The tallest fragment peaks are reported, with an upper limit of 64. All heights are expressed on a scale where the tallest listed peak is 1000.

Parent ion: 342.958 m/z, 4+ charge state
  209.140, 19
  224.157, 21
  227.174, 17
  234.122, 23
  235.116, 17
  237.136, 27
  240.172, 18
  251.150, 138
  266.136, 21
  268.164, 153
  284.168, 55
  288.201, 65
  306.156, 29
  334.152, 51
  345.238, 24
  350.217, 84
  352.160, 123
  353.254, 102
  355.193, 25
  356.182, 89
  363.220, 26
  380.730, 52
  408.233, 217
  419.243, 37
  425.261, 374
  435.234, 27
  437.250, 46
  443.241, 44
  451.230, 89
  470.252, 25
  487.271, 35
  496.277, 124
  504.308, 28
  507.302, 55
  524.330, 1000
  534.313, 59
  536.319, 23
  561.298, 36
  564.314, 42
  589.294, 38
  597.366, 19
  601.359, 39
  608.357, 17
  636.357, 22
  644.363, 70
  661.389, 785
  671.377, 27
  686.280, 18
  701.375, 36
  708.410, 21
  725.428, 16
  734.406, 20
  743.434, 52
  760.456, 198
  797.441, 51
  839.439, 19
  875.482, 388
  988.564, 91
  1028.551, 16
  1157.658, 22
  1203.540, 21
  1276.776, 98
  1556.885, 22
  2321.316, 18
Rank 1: LPGLIDVHVHLR (prob. 0.99)
Chemical formula: C63H105N19O15
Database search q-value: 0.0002
Species: Mus musculus
Stretches of unproven order: P2-G3, L11-R12
Fragment assignments: 227.174: int. LI, 240.172: a3, 251.150: int. HL, 268.164: b3, 288.201: y2, 350.217: int. VHL, 352.160: int. DVH, 380.730: y6++, 408.233: y3-NH3, 419.243: y11+++, 425.261: y3, 451.230: int. DVHV, 496.277: int. PGLID, 507.302: y4-NH3, 524.330: y4, 644.363: y5-NH3, 661.389: y5, 743.434: y6-NH3, 760.456: y6, 875.482: y7, 988.564: y8

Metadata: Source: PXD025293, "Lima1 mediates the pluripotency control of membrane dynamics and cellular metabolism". Species sampled: Mus musculus. Conditions of this sample: treatment: proximity-dependent biotinylation of Lima1 interactors; extract: anti-biotin antibody enrichment of biotinylated peptides. The proteins were cleaved with trypsin. Run on timsTOF Pro. Processing: isotope clusters collapsed and converted to charge 1; other peaks left as measured.